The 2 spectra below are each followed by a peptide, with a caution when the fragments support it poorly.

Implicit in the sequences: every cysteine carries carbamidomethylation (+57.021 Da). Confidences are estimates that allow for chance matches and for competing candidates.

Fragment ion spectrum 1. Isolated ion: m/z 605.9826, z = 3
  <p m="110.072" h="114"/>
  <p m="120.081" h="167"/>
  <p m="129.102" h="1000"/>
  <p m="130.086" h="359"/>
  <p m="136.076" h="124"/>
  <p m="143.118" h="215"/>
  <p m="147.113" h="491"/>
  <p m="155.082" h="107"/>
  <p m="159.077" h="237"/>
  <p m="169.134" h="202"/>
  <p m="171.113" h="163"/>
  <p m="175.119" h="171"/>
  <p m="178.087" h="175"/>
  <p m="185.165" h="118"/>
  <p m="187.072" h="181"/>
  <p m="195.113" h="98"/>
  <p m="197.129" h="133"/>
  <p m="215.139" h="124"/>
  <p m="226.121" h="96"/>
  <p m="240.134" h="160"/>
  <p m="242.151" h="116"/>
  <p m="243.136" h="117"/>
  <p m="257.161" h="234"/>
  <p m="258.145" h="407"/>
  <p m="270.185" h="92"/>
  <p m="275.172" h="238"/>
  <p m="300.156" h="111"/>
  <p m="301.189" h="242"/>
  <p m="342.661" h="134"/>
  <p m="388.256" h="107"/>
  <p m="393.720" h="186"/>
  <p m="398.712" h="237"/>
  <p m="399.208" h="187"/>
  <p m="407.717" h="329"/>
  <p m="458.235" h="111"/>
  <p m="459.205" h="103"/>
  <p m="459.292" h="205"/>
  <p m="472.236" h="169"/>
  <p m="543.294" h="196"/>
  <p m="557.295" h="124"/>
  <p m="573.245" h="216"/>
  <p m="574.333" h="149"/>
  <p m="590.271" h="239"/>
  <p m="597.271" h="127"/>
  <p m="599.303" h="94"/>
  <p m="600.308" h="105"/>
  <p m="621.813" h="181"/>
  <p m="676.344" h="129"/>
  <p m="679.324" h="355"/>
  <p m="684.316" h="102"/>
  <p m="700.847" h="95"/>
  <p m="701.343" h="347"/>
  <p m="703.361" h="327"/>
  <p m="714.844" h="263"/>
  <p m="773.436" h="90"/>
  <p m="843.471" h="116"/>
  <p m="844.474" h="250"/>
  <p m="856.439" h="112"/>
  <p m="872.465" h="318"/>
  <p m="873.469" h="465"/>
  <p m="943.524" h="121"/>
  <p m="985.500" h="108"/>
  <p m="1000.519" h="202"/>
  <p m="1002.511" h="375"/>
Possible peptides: no peptide assigned

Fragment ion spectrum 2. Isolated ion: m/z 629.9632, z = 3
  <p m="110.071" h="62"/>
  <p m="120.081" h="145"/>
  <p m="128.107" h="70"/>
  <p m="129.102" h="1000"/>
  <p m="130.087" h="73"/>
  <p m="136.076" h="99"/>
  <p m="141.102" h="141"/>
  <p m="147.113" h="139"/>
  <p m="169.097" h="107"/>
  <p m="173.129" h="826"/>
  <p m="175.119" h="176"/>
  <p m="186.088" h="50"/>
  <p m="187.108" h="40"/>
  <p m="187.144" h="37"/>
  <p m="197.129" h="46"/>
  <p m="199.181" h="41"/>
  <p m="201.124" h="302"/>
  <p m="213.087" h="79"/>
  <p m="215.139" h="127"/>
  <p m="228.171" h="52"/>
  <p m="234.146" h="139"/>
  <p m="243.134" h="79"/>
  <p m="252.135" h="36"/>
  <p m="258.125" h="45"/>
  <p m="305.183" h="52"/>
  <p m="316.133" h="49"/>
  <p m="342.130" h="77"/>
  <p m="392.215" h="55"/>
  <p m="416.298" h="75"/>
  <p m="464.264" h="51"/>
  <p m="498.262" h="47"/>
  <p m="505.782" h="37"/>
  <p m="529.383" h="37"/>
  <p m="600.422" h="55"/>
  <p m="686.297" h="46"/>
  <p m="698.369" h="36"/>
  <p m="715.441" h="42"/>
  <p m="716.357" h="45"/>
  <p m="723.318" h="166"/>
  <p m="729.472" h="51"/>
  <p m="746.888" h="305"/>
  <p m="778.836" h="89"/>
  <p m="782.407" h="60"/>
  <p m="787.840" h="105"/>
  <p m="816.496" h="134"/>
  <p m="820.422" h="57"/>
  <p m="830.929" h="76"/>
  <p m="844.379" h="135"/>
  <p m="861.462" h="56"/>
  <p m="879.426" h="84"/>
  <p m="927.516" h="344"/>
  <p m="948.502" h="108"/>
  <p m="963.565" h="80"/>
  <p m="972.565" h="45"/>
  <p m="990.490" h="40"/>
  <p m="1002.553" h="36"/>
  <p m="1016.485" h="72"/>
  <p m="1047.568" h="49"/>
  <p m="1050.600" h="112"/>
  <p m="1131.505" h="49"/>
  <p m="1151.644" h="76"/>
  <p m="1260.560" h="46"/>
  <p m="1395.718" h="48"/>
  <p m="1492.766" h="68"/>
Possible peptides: {"SLLEGQEDHYNN(-nh3)LSASK": "toss-up, 40%", "SLLEGQEDHYN(-nh3)NLSASK": "long shot, 35%"}
Localization is not certain.
Fragment matches (top candidate): 147.113 y1; 234.146 y2; 305.183 y3; 392.215 y4; 716.357 y7; 879.426 y8; 1016.485 y9; 1131.505 y10; 1260.560 y11; 723.318 y13++; 787.840 y14++; 844.379 y15++; 201.124 b2; 129.102 y1-H2O; 130.087 y1-NH3; 686.297 y12-NH3++; 778.836 y14-H2O++; 173.129 a2; 110.071 imm(H); 136.076 imm(Y)

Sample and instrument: The sample comes from Homo sapiens. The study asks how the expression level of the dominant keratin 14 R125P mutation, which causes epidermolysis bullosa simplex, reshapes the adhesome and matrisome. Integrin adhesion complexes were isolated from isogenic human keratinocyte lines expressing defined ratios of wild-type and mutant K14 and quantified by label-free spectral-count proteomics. Recorded for this sample: material: integrin adhesion complexes from keratinocytes; time: 72 h culture; extract: DTBP-crosslinked integrin adhesion complex isolation, in-gel trypsin digestion. Enzyme: trypsin. The peptides were measured on Q Exactive HF.